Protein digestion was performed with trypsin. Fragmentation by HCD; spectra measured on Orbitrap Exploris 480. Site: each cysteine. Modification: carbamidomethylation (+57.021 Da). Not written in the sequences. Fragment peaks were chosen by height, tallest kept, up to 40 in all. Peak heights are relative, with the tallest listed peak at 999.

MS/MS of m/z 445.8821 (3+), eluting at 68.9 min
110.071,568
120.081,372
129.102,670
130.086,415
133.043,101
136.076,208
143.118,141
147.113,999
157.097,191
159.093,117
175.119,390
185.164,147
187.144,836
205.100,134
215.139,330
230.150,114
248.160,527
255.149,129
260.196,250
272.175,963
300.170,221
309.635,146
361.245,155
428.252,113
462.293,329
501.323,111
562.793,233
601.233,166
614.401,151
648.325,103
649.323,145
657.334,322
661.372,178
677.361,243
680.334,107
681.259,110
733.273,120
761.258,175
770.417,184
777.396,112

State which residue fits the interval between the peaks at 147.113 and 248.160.
That is a gap of 101.047, so it matches threonine (T) (residue mass 101.048).

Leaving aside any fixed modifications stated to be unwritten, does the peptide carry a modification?
No.

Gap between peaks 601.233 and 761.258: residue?
The spacing of 160.025 matches cysteine (C) with carbamidomethylation, whose residue mass is 160.031.

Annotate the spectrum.
mz,ion
110.071,H immonium
120.081,F immonium
129.102,y1-H2O
130.086,y1-NH3
133.043,C(cam) immonium
147.113,y1
230.150,y2-H2O
248.160,y2
361.245,y3
462.293,y4
601.233,b6
733.273,a7
761.258,b7

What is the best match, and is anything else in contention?
* SGFHGDCLTLTK	99%

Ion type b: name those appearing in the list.
b6 and b7.

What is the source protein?
Proteasome subunit beta type-1 (Psmb1, O09061), residues 82 to 93.

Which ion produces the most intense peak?
That's y1 at m/z 147.113, in other words the last residue (K), charge 1+.

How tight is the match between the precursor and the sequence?
Expected m/z 445.8836; deviation -3.3 ppm.